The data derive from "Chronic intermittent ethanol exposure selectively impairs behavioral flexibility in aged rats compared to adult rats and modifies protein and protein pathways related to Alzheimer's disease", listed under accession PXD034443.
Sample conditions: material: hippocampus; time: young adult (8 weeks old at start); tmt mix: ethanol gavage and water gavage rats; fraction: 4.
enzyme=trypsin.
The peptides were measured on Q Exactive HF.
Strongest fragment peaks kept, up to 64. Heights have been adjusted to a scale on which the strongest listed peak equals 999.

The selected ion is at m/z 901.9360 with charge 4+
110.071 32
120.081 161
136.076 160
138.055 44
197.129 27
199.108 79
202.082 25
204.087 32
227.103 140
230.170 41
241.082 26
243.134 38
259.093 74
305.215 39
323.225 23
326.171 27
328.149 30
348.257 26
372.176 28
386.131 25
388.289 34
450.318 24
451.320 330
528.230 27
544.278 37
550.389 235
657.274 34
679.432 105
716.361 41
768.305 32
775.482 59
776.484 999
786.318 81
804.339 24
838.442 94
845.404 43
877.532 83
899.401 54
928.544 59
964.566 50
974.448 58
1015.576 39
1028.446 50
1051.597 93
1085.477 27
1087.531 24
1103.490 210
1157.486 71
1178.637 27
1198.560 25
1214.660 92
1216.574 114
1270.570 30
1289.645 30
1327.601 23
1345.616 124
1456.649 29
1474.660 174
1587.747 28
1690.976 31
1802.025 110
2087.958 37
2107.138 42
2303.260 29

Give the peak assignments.
451.320 y1 +K(tmtpro) | 550.389 y2 +V | 679.432 y3 +E | 776.484 y4 +P | 877.532 y5 +T | 964.566 y6 +S | 1051.597 y7 +S | 1214.660 y8 +Y | 544.278 b5 | 716.361 b7 +TA | 845.404 b8 +E | 974.448 b9 +E | 1103.490 b10 +E | 1216.574 b11 +L | 1345.616 b12 +E | 1474.660 b13 +E | 1587.747 b14 +I | 1085.477 b10-H2O | 1198.560 b11-H2O | 1327.601 b12-H2O | 1456.649 b13-H2O | 199.108 TP internal | 202.082 NS internal | 227.103 PE internal | 241.082 EE-H2O internal | 243.134 EL internal | 259.093 EE internal | 326.171 PEV internal | 328.149 PET internal | 372.176 EEL internal | 528.230 PETAE internal | 657.274 PETAEE internal | 120.081 immonium F | 136.076 immonium Y | 305.215 whole tag

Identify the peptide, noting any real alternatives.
{"IGFPETAEEELEEIASENSDSIYSSTPEVK(tmtpro)": 0.99}

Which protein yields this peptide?
Serine-threonine kinase receptor-associated protein (Strap, Q5XIG8), residues 320 to 349.

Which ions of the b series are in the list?
b5, b7, b8, b9, b10, b11, b12, b13 and b14.